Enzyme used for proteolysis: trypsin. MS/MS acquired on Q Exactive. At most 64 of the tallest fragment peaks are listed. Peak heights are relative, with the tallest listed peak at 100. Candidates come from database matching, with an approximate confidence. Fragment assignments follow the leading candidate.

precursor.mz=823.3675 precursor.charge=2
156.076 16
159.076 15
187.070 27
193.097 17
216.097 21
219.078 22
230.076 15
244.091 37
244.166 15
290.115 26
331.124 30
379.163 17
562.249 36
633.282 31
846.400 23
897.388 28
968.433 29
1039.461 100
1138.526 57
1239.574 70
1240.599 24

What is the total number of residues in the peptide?
The peptide is 16 residues long.

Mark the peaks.
y5+	562.249
y6+ +A	633.282
y8+ +TY	897.388
y9+ +A	968.433
y10+ +A	1039.461
y11+ +V	1138.526
y12+ +T	1239.574
b2+ +DA	187.070
b3+ +G	244.091
a2+	159.076
a3+	216.097
ND internal	230.076

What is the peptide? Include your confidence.
DAGYTVAATYAGNDEK [0.99]

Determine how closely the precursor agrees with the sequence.
The error is -3.8 ppm relative to the theoretical m/z of 823.3706.